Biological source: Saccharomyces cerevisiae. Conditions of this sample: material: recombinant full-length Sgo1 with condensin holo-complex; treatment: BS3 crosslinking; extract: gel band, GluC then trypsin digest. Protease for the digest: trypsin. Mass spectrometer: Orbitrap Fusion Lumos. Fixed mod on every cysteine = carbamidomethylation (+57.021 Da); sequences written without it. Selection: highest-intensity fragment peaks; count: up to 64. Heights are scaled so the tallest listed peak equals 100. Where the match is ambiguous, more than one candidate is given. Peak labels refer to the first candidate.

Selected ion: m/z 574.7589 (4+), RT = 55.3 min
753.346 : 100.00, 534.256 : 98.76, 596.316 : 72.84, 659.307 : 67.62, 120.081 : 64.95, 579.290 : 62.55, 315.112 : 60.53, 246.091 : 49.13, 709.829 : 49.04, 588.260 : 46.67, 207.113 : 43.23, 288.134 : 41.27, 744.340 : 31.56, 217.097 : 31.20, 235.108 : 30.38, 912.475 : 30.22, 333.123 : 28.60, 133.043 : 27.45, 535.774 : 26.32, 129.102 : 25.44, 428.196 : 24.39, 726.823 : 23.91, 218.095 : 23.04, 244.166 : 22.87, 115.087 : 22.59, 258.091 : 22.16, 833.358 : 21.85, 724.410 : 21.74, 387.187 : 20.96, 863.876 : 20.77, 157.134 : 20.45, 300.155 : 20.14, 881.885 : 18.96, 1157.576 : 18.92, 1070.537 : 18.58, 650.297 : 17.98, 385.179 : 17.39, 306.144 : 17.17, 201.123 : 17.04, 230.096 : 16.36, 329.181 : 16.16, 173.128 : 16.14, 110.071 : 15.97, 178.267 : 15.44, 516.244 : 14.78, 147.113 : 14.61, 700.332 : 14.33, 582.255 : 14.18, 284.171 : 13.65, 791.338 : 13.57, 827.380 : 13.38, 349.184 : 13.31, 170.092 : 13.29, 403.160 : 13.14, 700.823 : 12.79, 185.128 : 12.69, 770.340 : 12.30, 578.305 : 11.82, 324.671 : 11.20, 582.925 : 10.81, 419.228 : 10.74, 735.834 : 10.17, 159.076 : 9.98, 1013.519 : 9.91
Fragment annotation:
ion	m/z
y1	147.11
y2	284.17
y5	596.32
y6	724.41
y8	912.48
y9	1013.52
y10	1070.54
y10^2+	535.77
y11	1157.58
y11^2+	579.29
y12^2+	659.31
y13^2+	709.83
y14^2+	753.35
y15^2+	833.36
y16^2+	881.89
y16^3+	588.26
b2	235.11
b3	306.14
b4	419.23
b5	534.26
b7	791.34
y1-H2O	129.10
y5-H2O	578.31
y12-H2O^2+	650.30
y13-H2O^2+	700.82
y14-H2O^2+	744.34
b2-H2O	217.10
b3-H2O	288.13
b5-H2O	516.24
a2	207.11
int AL-CO	157.13
int SA	159.08
int AL	185.13
int PC-CO	230.10
int PC	258.09
int ALD	300.16
int SALD	387.19
imm H	110.07
imm F	120.08
imm C(cam)	133.04
Best hit: FSALDPCSTCSGTGMKPNTHK (prob. 0.99)
Molecular formula: C94H150N28O33S3 | Calculated monoisotopic mass: 2295.0082 Da | Mass error: -0.8 ppm | Matched intensity: 72% | Backbone bonds with an ion: 16 of 20 | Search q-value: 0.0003